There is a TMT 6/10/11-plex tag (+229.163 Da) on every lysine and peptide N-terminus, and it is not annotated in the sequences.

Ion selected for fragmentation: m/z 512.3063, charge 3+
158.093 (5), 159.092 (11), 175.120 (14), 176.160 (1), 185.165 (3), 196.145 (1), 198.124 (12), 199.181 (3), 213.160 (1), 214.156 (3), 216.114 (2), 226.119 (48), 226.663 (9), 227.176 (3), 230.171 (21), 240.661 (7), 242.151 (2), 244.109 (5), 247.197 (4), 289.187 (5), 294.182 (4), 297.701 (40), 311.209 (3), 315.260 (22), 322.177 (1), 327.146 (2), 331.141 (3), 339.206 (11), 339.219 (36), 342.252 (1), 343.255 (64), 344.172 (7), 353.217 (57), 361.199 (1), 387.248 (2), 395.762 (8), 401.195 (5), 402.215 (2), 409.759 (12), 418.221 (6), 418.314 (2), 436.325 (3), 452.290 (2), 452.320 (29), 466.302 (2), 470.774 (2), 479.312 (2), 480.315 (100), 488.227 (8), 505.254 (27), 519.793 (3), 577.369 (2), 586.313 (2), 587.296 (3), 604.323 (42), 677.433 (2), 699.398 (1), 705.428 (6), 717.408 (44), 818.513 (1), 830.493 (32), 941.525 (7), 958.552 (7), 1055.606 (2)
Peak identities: 480.315 b2, 343.255 b1, 353.217 b4++, 226.119 PQ internal, 717.408 y6, 604.323 y5, 830.493 y7, 452.320 a2, 505.254 y4, 315.260 a1, 230.171 cleaved tag, 175.120 y1, 409.759 b5++, 198.124 PQ-CO internal, 339.206 PQI internal, 159.092 imm(W), 488.227 y4-NH3, 941.525 y8-NH3, 240.661 b2++, 344.172 y2-NH3, 958.552 y8, 418.221 y3, 705.428 b4, 289.187 b3++, 158.093 y1-NH3, 401.195 y3-NH3, 244.109 GW internal, 199.181 II-CO internal, 331.141 SGW internal, 587.296 y5-NH3, 519.793 y9-NH3++, 227.176 II internal, 185.165 IV-CO internal, 214.156 QI-CO internal, 470.774 y8-H2O++, 577.369 b3, 216.114 GW-CO internal, 1055.606 y9, 586.313 y5-H2O, 452.290 PQII internal, 677.433 a4, 242.151 QI internal, 466.302 b6++, 361.199 y2, 213.160 IV internal, 818.513 b5, 699.398 y6-H2O
Candidates, best first:
1. LHPQIIVSGWR 99%
Modified residues: only the fixed ones
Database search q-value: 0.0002
Source protein: T-complex protein 1 subunit beta (CCT2, Q9W392)
Precursor neutral mass: 1533.897 Da
Stretches of unproven order: none

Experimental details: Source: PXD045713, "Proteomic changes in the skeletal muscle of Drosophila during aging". Species sampled: Drosophila melanogaster. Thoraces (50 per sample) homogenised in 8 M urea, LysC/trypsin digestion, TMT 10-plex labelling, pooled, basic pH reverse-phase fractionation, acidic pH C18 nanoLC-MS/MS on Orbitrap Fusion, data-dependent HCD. Recorded for this sample: run type: fraction series; strain: w1118; material: thorax (skeletal muscle), male; mixed conditions: age 1 week and 8 weeks; fraction: 14. Proteolysis was carried out with trypsin. Setup: Orbitrap Fusion, HCD.